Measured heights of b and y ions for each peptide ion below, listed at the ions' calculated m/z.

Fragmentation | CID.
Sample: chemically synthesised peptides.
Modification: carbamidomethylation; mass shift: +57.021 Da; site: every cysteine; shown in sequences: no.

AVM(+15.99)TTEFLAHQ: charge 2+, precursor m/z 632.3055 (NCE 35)
171.11|0.1 b2
284.14|24.3 y2
308.17|0.1 y5^2
318.15|12.7 b3
355.17|27.5 y3
419.20|6.3 b4
423.21|0.5 y7^2
468.26|34.4 y4
520.24|11.5 b5
547.25|100.0 y9^2
559.27|20.1 b10^2
596.79|5.4 y10^2
615.32|51.8 y5
649.29|8.9 b6
744.37|47.4 y6
796.35|23.4 b7
845.42|23.9 y7
909.44|29.9 b8
946.46|43.0 y8
980.48|40.4 b9
1093.50|20.2 y9
1117.53|17.2 b10
1192.57|0.1 y10

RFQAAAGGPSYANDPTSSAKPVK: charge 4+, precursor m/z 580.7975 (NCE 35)
172.12|0.1 y3^2
181.46|0.2 y5^3
216.62|1.0 b3^2
236.17|0.3 y4^2
239.48|0.5 y7^3
246.18|0.3 y2
252.14|2.0 b4^2
273.16|0.5 y8^3
287.66|9.0 b5^2
304.18|1.1 b2
305.52|0.3 y9^3
315.20|2.4 y6^2
323.18|16.1 b6^2
343.23|10.2 y3
351.69|22.3 b7^2
358.72|1.1 y7^2
380.20|38.5 b8^2
405.55|0.8 y12^3
409.24|0.3 y8^2
428.72|3.3 b9^2
432.24|3.5 b3
457.77|11.3 y9^2
459.91|4.7 y13^3
471.33|12.8 y4
472.24|21.6 b10^2
503.27|15.7 b4
515.28|21.4 y10^2
542.37|2.2 y5
553.77|38.7 b11^2
559.28|45.3 y17^3
572.30|44.7 y11^2
574.31|28.0 b5
589.29|4.0 b12^2
607.82|54.7 y12^2
629.40|1.0 y6
630.32|2.6 y20^3
645.35|21.0 b6
646.31|10.1 b13^2
659.99|2.5 b20^3
673.00|0.9 y21^3
689.35|46.9 y13^2
692.34|1.8 b21^3
702.37|26.0 b7
716.43|4.2 y7
722.03|1.9 y22^3
725.36|3.8 b22^3
732.87|18.6 y14^2
752.35|0.8 b15^2
759.39|53.6 b8
781.40|100.0 y15^2
809.91|22.2 y16^2
817.48|0.7 y8
838.42|42.7 y17^2
846.39|0.4 b17^2
856.44|0.3 b9
873.94|26.4 y18^2
909.46|1.4 y19^2
914.53|1.2 y9
925.43|0.8 b19^2
943.47|1.9 b10
944.97|0.5 y20^2
989.47|0.2 b20^2
1029.56|0.3 y10
1038.00|0.1 b21^2
1087.53|0.1 b22^2
1106.54|0.1 b11
1177.57|0.1 b12
1406.64|0.1 b14

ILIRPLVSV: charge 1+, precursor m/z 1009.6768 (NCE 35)
304.19|1.6 y3
340.26|3.4 b3
417.27|0.6 y4
496.36|100.0 b4
514.32|37.8 y5
593.41|1.3 b5
670.42|9.2 y6
706.50|11.7 b6
783.51|13.0 y7
805.57|37.9 b7
892.60|48.4 b8
896.59|3.8 y8

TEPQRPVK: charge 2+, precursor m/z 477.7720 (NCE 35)
147.11|0.8 y1
231.10|7.9 b2
246.18|0.4 y2
314.20|0.3 y5^2
328.15|0.2 b3
343.23|2.1 y3
355.19|0.9 b6^2
362.73|100.0 y6^2
404.72|0.2 b7^2
427.25|1.5 y7^2
456.21|3.1 b4
499.34|1.7 y4
612.31|2.7 b5
627.39|1.5 y5
709.36|0.1 b6
724.45|39.6 y6
808.43|2.3 b7

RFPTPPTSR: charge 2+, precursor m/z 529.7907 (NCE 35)
175.12|12.7 y1
230.63|0.6 y4^2
251.64|0.1 b4^2
262.15|3.9 y2
279.16|7.0 y5^2
300.17|1.2 b5^2
304.18|19.0 b2
329.68|1.6 y6^2
348.70|1.5 b6^2
363.20|1.3 y3
378.21|3.5 y7^2
399.22|5.5 b7^2
401.23|2.8 b3
442.73|2.3 b8^2
451.74|2.6 y8^2
460.25|5.3 y4
502.28|52.7 b4
557.30|30.5 y5
599.33|1.9 b5
658.35|5.2 y6
696.38|0.8 b6
755.40|100.0 y7
797.43|22.4 b7
884.46|28.4 b8
902.47|82.4 y8

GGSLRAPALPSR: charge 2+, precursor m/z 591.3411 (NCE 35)
175.12|7.7 y1
202.08|4.3 b3
262.15|1.1 y2
315.17|3.7 b4
320.69|0.6 y6^2
356.21|0.8 y7^2
359.20|26.0 y3
412.24|4.6 b9^2
434.26|6.4 y8^2
460.77|1.3 b10^2
471.27|27.1 b5
472.29|13.8 y4
490.80|9.0 y9^2
504.29|3.2 b11^2
534.32|5.5 y10^2
542.30|11.1 b6
543.32|7.4 y5
562.83|3.1 y11^2
639.36|1.7 b7
640.38|75.4 y6
710.39|15.6 b8
711.41|68.4 y7
823.48|100.0 b9
867.52|1.5 y8
920.53|1.5 b10
980.60|3.5 y9
1007.56|23.6 b11
1067.63|0.1 y10

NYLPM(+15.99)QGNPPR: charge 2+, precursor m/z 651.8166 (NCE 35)
272.17|1.0 y2
278.11|12.9 b2
369.22|31.9 y3
391.20|47.9 b3
408.20|0.3 y7^2
456.72|42.5 y8^2
483.27|2.3 y4
488.25|0.2 b4
513.26|48.1 y9^2
540.29|3.2 y5
594.80|3.0 y10^2
635.29|1.7 b5
668.35|2.2 y6
763.34|1.7 b6
815.38|1.5 y7
820.37|1.6 b7
912.44|100.0 y8
934.41|21.1 b8
1025.52|14.2 y9
1031.46|0.7 b9
1128.51|0.5 b10
1188.58|0.1 y10

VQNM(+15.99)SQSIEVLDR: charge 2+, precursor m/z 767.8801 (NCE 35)
228.13|3.4 b2
290.15|13.5 y2
342.18|5.6 b3
403.23|48.6 y3
416.23|4.7 y7^2
480.26|1.4 y8^2
489.21|15.9 b4
502.30|34.1 y4
576.24|5.9 b5
631.34|75.1 y5
654.32|100.0 y11^2
704.30|20.9 b6
718.35|32.2 y12^2
744.43|32.6 y6
791.34|6.9 b7
831.46|60.3 y7
904.42|16.3 b8
959.52|18.7 y8
1033.46|15.1 b9
1046.55|41.3 y9
1132.53|25.4 b10
1193.58|20.9 y10
1245.61|11.8 b11
1307.63|63.3 y11
1360.64|20.8 b12

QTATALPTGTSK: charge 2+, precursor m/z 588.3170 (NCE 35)
230.11|11.0 b2
234.14|7.1 y2
301.15|4.9 b3
335.19|3.7 y3
352.20|0.7 y7^2
392.21|10.8 y4
402.20|4.5 b4
438.25|74.8 y9^2
473.24|15.8 b5
473.76|15.8 y10^2
493.26|9.5 y5
524.29|19.6 y11^2
586.32|0.1 b6
590.31|7.8 y6
683.37|0.7 b7
703.40|100.0 y7
774.44|48.8 y8
784.42|1.0 b8
841.44|0.3 b9
875.48|29.8 y9
942.49|2.1 b10
946.52|43.2 y10
1029.52|3.1 b11
1047.57|2.4 y11

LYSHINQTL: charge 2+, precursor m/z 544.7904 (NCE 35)
233.15|21.7 y2
251.13|0.4 b4^2
277.15|9.6 b2
361.21|4.6 y3
363.20|0.1 y6^2
364.19|2.2 b3
364.69|2.2 b6^2
475.25|8.3 y4
479.24|100.0 b8^2
488.25|2.3 y8^2
501.25|6.7 b4
588.34|2.8 y5
614.33|21.6 b5
725.39|1.6 y6
728.37|17.4 b6
812.43|19.4 y7
856.43|49.2 b7
957.48|17.8 b8
975.49|2.6 y8

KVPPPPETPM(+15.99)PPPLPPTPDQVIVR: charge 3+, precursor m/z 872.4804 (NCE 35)
274.19|0.4 y2
325.22|0.2 b3
365.22|0.1 y6^2
373.22|0.1 b7^2
387.27|0.7 y3
413.74|1.0 y7^2
422.28|0.5 b4
464.27|0.7 y8^2
472.27|0.4 b9^2
486.34|0.6 y4
512.79|0.9 y9^2
519.33|0.8 b5
545.78|1.9 b10^2
561.32|50.8 y10^2
594.31|3.0 b11^2
614.40|3.3 y5
616.38|0.6 b6
642.84|4.6 b12^2
666.39|2.0 y12^2
691.36|2.6 b13^2
714.91|4.2 y13^2
729.43|0.7 y6
745.42|1.2 b7
747.90|49.8 b14^2
763.44|100.0 y14^2
796.43|8.0 b15^2
826.48|5.0 y7
836.96|2.7 y15^2
846.47|4.7 b8
885.48|2.0 y16^2
895.48|1.5 b17^2
927.53|0.9 y8
936.01|2.0 y17^2
943.52|0.7 b9
1000.53|0.4 y18^2
1001.52|1.2 b19^2
1024.58|6.6 y9
1049.06|2.1 y19^2
1065.55|0.9 b20^2
1090.56|38.8 b10
1097.58|0.7 y20^2
1115.08|0.2 b21^2
1121.63|41.0 y10
1146.11|2.6 y21^2
1171.63|2.2 b22^2
1187.61|1.2 b11
1194.64|15.6 y22^2
1221.16|2.3 b23^2
1234.72|0.8 y11
1284.67|0.3 b12
1331.77|2.5 y12
1381.72|0.1 b13
1428.82|1.5 y13
1494.80|16.1 b14
1525.87|0.6 y14
1672.91|0.1 y15
1789.96|0.1 b17
1887.01|0.1 b18

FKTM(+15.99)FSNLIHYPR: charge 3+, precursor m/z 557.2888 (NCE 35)
175.12|5.4 y1
189.11|0.4 b3^2
218.12|0.6 y3^2
262.63|0.4 b4^2
272.17|10.7 y2
276.17|23.3 b2
286.65|23.1 y4^2
336.16|0.5 b5^2
343.19|7.4 y5^2
377.22|3.0 b3
379.68|1.1 b6^2
399.73|3.9 y6^2
435.24|27.3 y3
436.70|9.1 b7^2
456.76|4.6 y7^2
493.24|7.4 b8^2
500.27|9.5 y8^2
524.25|7.3 b4
572.29|69.4 y4
618.32|9.2 b10^2
647.32|16.8 y10^2
671.32|3.5 b5
685.38|15.1 y5
697.85|100.0 y11^2
699.85|5.5 b11^2
748.37|1.7 b12^2
758.35|5.4 b6
761.90|2.8 y12^2
798.46|3.7 y6
872.40|7.4 b7
912.51|2.2 y7
985.48|12.3 b8
999.54|2.9 y8
1098.57|5.3 b9
1146.61|2.7 y9
1235.62|0.1 b10
1293.64|0.1 y10

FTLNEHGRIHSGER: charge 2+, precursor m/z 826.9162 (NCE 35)
249.12|2.7 b2
304.16|0.6 y2
361.18|4.9 y3
362.21|1.6 b3
400.19|1.6 b7^2
448.22|17.1 y4
456.24|1.6 y8^2
476.25|3.6 b4
478.24|1.4 b8^2
524.77|100.0 y9^2
585.27|34.1 y5
589.29|12.1 y10^2
603.31|7.0 b10^2
605.29|4.8 b5
646.32|10.8 y11^2
646.83|10.8 b11^2
675.34|5.2 b12^2
698.36|35.4 y6
702.86|11.2 y12^2
739.86|24.1 b13^2
742.35|12.1 b6
753.38|9.3 y13^2
799.37|12.3 b7
854.46|2.4 y7
911.48|7.8 y8
955.47|25.6 b8
1048.54|6.4 y9
1068.56|15.1 b9
1177.58|3.4 y10
1205.62|19.3 b10
1291.62|0.3 y11
1292.65|3.6 b11
1349.67|4.0 b12
1478.71|46.9 b13